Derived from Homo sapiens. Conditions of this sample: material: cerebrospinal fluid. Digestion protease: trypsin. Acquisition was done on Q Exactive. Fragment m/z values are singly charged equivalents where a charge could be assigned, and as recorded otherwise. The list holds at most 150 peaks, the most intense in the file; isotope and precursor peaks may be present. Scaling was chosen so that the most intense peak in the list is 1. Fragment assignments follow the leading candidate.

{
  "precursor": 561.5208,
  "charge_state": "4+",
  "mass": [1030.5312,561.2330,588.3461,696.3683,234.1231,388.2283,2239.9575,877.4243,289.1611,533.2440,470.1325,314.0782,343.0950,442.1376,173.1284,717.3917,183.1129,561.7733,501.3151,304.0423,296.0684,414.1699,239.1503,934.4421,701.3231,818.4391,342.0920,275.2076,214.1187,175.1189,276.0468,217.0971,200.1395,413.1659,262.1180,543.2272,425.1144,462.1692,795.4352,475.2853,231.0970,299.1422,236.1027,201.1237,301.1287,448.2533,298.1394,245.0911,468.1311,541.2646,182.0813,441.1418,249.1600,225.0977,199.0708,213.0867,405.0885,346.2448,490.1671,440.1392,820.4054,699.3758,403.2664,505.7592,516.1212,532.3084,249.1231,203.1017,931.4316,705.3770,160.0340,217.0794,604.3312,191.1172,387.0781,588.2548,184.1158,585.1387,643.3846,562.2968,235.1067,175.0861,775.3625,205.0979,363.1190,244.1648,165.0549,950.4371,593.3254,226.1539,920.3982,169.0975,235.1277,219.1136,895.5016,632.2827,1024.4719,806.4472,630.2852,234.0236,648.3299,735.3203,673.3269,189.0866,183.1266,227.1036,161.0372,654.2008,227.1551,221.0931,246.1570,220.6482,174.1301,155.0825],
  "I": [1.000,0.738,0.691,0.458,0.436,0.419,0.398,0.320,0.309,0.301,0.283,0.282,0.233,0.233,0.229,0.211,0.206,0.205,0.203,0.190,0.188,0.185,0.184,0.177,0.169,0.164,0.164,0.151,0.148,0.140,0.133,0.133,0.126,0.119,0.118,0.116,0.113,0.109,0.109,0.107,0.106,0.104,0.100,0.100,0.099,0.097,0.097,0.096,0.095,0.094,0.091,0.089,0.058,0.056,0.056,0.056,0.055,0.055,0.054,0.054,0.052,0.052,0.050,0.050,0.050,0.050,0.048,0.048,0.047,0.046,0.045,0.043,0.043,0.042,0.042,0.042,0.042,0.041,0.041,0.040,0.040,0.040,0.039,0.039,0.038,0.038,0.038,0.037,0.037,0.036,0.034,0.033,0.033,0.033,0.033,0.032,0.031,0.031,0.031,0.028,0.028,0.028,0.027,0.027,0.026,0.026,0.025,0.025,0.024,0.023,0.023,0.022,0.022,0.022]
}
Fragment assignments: 275.2076 [y(2)], 346.2448 [y(3)], 475.2853 [y(4)], 604.3312 [y(5)], 705.3770 [y(6)], 877.4243 [y(7)], 934.4421 [y(8)], 541.2646 [y(9) 2+], 630.2852 [b(5)], 701.3231 [b(6)], 931.4316 [b(8)-H2O], 249.1600 [a(2)], 673.3269 [a(6)]
Best match: LYHSEAFTVNFGD(cam)TEEAKK [tentative, 40%]